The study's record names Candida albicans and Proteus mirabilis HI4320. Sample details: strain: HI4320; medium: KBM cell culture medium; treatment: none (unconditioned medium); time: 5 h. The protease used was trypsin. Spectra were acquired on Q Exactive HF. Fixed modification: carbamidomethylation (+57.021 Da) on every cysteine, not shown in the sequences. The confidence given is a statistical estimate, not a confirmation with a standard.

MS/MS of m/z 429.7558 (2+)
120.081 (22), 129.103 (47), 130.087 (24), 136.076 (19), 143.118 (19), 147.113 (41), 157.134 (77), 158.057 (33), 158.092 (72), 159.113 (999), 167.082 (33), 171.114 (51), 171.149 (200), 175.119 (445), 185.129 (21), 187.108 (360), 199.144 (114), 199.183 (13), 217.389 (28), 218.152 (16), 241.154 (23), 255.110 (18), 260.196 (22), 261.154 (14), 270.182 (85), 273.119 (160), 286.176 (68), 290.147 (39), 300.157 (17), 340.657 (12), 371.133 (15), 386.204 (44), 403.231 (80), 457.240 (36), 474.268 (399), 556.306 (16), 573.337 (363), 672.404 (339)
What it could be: {"SVVVAIDR": 0.99}
Modifications: none | Formula: C37H67N11O12 | Monoisotopic mass: 857.4971 Da | Protein match: Small ribosomal subunit protein uS17 (rpsQ, B4F1J3) | Species: Proteus mirabilis
Ion assignments:
120.081 22 ?
129.103 47 ?
130.087 24 ?
136.076 19 ?
143.118 19 VA-CO internal
147.113 41 ?
157.134 77 AI-CO internal
158.057 33 ?
158.092 72 y1-NH3
159.113 999 a2
167.082 33 ?
171.114 51 VA internal
171.149 200 VV-CO internal
175.119 445 y1
185.129 21 AI internal
187.108 360 b2
199.144 114 VV internal
199.183 13 ?
217.389 28 ?
218.152 16 ?
241.154 23 ?
255.110 18 ?
260.196 22 ?
261.154 14 ?
270.182 85 VVA internal
273.119 160 y2-NH3
286.176 68 b3
290.147 39 y2
300.157 17 AID internal
340.657 12 ?
371.133 15 ?
386.204 44 y3-NH3
403.231 80 y3
457.240 36 y4-NH3
474.268 399 y4
556.306 16 y5-NH3
573.337 363 y5
672.404 339 y6